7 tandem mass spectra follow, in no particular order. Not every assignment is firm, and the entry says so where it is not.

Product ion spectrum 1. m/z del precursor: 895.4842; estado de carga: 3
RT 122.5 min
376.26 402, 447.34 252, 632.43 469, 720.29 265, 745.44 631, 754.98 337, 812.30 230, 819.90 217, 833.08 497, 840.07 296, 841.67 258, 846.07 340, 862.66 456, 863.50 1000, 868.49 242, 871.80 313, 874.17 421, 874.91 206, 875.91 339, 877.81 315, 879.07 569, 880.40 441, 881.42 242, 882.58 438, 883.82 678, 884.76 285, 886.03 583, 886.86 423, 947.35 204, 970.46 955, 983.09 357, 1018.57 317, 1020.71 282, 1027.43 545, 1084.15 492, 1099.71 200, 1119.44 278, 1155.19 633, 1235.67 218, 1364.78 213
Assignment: (tmt)-LGEHN(deam)IEVLEGNEQFINAAK(tmt)
Confidence: 0.65
Could also be: (tmt)-LGEHNIEVLEGN(deam)EQFINAAK(tmt) - 0.10; another sequence or form - 0.25
Matched peaks, taking the likeliest candidate: y(1)+ at 376.26, y(2)+ at 447.34, y(4)+ at 632.43, y(5)+ at 745.44, y(7)+ at 1020.71, b(9)+ at 1235.67, b(10)+ at 1364.78, b(13)++ at 833.08, b(15)++ at 970.46, b(16)++ at 1027.43, b(17)++ at 1084.15, b(18)++ at 1119.44, b(19)++ at 1155.19

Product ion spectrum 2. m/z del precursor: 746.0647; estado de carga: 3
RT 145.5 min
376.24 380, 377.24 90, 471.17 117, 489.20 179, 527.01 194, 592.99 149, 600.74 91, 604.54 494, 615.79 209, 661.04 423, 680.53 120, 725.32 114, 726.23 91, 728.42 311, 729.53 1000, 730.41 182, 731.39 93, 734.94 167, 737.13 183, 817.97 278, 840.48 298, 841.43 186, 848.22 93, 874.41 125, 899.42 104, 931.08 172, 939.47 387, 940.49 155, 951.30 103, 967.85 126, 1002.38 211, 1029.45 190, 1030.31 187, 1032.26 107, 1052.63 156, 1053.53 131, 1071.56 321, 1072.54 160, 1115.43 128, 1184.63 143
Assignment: (tmt)-LQQELDDLLVDLDH(cam)QR
Confidence: 0.60
Could also be: (tmt)-LQQELDDLLVDLD(cam)HQR - 0.10; another sequence or form - 0.30
Matched peaks, taking the likeliest candidate: y(5)+ at 725.32, y(6)+ at 840.48, y(7)+ at 939.47, y(8)+ at 1052.63, y(8)++ at 527.01, b(4)+ at 728.42, b(7)+ at 1071.56, b(8)+ at 1184.63, b(8)++ at 592.99, b(14)++ at 967.85, y(14)-H2O++ at 874.41, y(7)+ isotope at 940.49, b(7)+ isotope at 1072.54

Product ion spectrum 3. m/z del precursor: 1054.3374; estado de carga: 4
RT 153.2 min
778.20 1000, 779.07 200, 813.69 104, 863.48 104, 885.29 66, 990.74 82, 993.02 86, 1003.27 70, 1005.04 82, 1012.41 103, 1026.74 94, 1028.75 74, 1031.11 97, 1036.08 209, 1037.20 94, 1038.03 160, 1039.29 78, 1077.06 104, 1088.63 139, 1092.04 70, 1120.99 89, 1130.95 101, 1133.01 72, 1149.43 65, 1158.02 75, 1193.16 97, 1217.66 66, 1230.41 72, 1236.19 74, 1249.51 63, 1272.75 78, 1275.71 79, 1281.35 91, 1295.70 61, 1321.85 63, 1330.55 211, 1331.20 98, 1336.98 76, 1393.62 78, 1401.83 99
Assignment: (tmt)-GSSGASVAAAAAAAVAVVESMVTATEVAPPPPPVEVPIRK(tmt) via the M+1 peak
Confidence: 0.60
Could also be: another sequence or form - 0.40
Matched peaks: y(12)++ at 778.20, y(13)++ at 813.69, y(23)++ at 1336.98, y(28)+++ at 1028.75, b(14)+ at 1272.75, b(28)++ at 1330.55, b(26)-H2O++ at 1236.19

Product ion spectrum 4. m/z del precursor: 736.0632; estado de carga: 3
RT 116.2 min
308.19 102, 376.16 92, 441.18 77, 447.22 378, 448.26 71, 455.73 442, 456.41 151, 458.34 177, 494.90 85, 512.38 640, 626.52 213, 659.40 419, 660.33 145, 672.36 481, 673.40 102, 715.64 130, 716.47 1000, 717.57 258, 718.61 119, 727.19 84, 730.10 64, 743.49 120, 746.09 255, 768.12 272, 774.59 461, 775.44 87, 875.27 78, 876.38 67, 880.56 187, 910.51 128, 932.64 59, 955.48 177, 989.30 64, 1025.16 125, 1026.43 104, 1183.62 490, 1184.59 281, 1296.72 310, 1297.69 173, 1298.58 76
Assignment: (tmt)-IDVDAPDIDIH(cam)GPDAK(tmt)
Confidence: 0.90
Could also be: -
PTMs: a TMT 6/10/11-plex tag on the N-terminus, carbamidomethylation on H11 and a TMT 6/10/11-plex tag on K16 | Calculated mass: 2205.1683 Da | Intensity explained: 86% | Bonds covered: 11 of 15
Matched peaks: y(1)+ at 376.16, y(2)+ at 447.22, y(4)+ at 659.40, y(5)+ at 716.47, y(6)+ at 910.51, y(6)++ at 455.73, y(9)++ at 626.52, y(12)++ at 768.12, y(14)++ at 875.27, y(15)++ at 932.64, b(2)+ at 458.34, b(4)+ at 672.36, b(5)+ at 743.49, b(7)+ at 955.48, b(9)+ at 1183.62, b(10)+ at 1296.72, b(11)++ at 746.09, b(12)++ at 774.59, b(14)++ at 880.56, b(2)-NH3+ at 441.18, y(12)+++ or y(7)++ at 512.38, precursor-H2O+++ at 730.10, y(2)+ isotope at 448.26, y(4)+ isotope at 660.33, b(4)+ isotope at 673.40, y(5)+ isotope at 717.57, b(9)+ isotope at 1184.59, b(10)+ isotope at 1297.69

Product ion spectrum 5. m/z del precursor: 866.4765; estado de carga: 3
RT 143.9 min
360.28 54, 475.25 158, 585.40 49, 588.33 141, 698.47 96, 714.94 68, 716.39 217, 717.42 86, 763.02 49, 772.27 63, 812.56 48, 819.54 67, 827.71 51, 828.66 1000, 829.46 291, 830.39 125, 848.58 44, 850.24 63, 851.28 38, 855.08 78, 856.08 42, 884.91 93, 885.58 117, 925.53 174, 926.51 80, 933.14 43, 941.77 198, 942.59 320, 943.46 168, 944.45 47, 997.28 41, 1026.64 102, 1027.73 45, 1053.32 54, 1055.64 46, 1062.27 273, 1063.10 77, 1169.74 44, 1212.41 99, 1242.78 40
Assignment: (tmt)-NQILNLTTDN(deam)ANILLQIDNAR
Confidence: 0.80
Could also be: (tmt)-NQILN(deam)LTTDNANILLQIDNAR - 0.05; another sequence or form - 0.15
Matched peaks, taking the likeliest candidate: y(3)+ at 360.28, y(4)+ at 475.25, y(5)+ at 588.33, y(6)+ at 716.39, y(7)+ at 829.46, y(8)+ at 942.59, y(9)+ at 1055.64, y(10)+ at 1169.74, b(4)+ at 698.47, b(5)+ at 812.56, b(7)+ at 1026.64, b(9)+ at 1242.78, b(11)++ at 714.94, b(13)++ at 828.66, b(15)++ at 941.77, b(17)++ at 1062.27, b(20)++ at 1212.41, b(12)-H2O++ at 763.02, b(13)-H2O++ at 819.54, b(17)-H2O++ at 1053.32, b(6)+ or y(8)-NH3+ at 925.53, y(6)+ isotope at 717.42, y(7)+ isotope at 830.39, y(8)+ isotope at 943.46, b(7)+ isotope at 1027.73

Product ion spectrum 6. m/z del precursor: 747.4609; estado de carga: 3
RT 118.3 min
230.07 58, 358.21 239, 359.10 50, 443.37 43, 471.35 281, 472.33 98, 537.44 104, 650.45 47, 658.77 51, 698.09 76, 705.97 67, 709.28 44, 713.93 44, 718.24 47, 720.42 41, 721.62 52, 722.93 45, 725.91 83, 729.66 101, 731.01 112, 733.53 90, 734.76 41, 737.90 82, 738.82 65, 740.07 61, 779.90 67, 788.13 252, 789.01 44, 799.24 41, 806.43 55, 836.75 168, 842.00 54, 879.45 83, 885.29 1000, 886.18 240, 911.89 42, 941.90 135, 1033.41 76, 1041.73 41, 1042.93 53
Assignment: (tmt)-QLPPPPPPIPPPRPLIQR via the M+1 peak
Confidence: 0.85
Could also be: another sequence or form - 0.15
PTMs: a TMT 6/10/11-plex tag on the N-terminus | Calculated mass: 2238.3568 Da | Intensity explained: 61% | Bonds covered: 8 of 17
Matched peaks: y(7)+ at 879.45, y(9)++ at 537.44, y(14)++ at 788.13, y(15)++ at 836.75, y(16)++ at 885.29, y(17)++ at 941.90, b(1)+ at 358.21, b(2)+ at 471.35, b(12)++ at 729.66, b(17)++ at 1033.41, b(12)-H2O++ at 720.42, a(2)+ at 443.37, b(1)+ isotope at 359.10, b(2)+ isotope at 472.33

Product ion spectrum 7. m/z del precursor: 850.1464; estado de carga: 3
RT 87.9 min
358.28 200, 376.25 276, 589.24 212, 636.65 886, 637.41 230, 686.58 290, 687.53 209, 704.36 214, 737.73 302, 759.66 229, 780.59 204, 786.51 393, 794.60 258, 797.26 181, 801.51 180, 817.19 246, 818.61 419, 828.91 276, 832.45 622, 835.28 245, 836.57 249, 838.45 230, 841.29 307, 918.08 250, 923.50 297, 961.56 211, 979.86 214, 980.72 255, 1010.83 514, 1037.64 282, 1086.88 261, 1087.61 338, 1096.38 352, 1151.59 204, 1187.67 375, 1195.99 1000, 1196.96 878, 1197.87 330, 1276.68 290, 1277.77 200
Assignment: (tmt)-QQAEIK(tmt)DTTLEENNVK(tmt) via the M+1 peak
Confidence: 0.85
Could also be: (tmt)-QQ(deam)AEIK(tmt)DTTLEENNVK(tmt) - 0.10
PTMs: a TMT 6/10/11-plex tag on the N-terminus, a TMT 6/10/11-plex tag on K6 and a TMT 6/10/11-plex tag on K16 | Calculated mass: 2546.4160 Da | Intensity explained: 28% | Bonds covered: 6 of 15
Matched peaks, taking the likeliest candidate: y(1)+ at 376.25, y(3)+ at 589.24, y(5)+ at 832.45, y(6)+ at 961.56, y(9)+ at 1276.68, b(7)++ at 636.65, b(9)++ at 737.73, b(13)++ at 979.86, b(1)+ or y(1)-H2O+ at 358.28, b(15)++ or y(15)-H2O++ at 1086.88, y(9)+ isotope at 1277.77

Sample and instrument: The sample was sourced from Homo sapiens. Cleavage enzyme: trypsin. Instrument: Orbitrap Fusion; fragmentation: CID. Fragment masses are of low resolution, good to about 0.5 m/z.